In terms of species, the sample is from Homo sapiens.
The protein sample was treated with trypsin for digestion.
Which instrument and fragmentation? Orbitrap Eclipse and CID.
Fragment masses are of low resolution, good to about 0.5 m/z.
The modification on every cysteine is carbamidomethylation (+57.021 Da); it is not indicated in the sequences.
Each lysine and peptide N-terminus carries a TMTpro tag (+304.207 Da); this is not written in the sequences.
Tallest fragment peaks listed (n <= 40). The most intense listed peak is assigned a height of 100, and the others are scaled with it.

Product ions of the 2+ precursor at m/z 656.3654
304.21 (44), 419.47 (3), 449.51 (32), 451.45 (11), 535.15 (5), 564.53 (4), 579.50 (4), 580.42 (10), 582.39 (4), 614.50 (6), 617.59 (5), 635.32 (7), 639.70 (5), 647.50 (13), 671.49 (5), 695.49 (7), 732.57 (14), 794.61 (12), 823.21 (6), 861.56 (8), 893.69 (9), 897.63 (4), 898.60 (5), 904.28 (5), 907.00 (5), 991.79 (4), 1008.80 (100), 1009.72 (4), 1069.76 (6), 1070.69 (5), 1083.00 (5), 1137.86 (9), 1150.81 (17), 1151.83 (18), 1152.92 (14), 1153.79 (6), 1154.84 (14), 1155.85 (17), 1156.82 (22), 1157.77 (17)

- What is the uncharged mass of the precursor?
  1310.716 Da, found by subtracting 1.00728 from the m/z and multiplying the difference by 2.

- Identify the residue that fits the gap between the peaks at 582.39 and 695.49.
  With a residue mass of 113.08, leucine or isoleucine (L/I) matches the gap of 113.10.

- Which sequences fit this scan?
  NYIVVDER
How sure: very strong

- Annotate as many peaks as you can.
  - 304.21: y2
- 617.59: y5
- 582.39: b2
- 695.49: b3
- 794.61: b4
- 1008.80: b6
- 1137.86: b7
- 564.53: b2-H2O
- 991.79: b6-NH3
- 893.69: y7 or b5
- 647.50: p-H2O^2
- 1009.72: b6 isotope

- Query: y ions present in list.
  y2 and y5.